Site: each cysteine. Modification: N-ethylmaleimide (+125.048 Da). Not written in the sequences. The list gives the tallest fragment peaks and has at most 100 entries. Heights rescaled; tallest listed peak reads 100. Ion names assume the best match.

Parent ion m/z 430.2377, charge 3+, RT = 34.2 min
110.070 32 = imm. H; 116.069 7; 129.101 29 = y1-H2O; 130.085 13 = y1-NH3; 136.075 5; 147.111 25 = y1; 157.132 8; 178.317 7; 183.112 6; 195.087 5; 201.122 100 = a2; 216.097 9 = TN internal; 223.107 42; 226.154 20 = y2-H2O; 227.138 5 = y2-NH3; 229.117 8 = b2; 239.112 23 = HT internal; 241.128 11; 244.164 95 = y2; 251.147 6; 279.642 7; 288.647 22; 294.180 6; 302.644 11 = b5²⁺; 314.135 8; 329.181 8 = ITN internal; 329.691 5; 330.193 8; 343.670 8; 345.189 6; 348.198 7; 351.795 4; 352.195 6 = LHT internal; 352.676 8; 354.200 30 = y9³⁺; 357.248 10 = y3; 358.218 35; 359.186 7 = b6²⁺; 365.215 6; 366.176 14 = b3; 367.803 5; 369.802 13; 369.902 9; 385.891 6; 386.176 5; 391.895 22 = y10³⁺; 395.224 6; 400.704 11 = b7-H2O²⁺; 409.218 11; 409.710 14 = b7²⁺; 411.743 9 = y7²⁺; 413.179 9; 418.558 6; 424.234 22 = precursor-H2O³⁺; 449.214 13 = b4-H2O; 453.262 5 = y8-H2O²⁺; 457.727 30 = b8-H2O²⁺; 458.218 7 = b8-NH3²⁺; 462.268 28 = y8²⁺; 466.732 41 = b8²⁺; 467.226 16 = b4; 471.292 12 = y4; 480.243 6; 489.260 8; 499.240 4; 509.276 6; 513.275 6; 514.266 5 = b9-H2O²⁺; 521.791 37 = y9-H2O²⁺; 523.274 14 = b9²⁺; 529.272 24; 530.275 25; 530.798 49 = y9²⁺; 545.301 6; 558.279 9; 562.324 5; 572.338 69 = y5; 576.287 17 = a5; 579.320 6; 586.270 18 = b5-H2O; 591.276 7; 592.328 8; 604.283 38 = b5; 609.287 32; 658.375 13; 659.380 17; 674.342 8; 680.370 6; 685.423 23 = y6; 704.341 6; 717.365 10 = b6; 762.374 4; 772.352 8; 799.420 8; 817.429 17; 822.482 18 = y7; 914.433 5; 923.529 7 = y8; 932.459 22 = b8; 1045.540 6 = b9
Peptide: DLHTHITNLPK
ID confidence: high, 99%
Molecular formula: C57H93N17O17
Precursor mass error: -1.8 ppm
Intensity explained: 65%
Bond coverage: 10 of 10
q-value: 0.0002
From protein: Nrap protein-domain containing protein (FGENESH: predicted gene_2.164, A0A0K3C608)
Residues: 218-228
Species: Rhodotorula toruloides
Observed mass: 1287.691 Da
Residues whose order the peaks leave open: none

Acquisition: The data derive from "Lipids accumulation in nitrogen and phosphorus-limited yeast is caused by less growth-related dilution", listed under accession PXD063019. The study's record names Yarrowia lipolytica and Rhodotorula toruloides. Sample conditions: strain: IFO0880; material: cells; method: label-free data-dependent acquisition, Orbitrap Fusion Lumos. Enzyme: trypsin. Precursors were fragmented using HCD.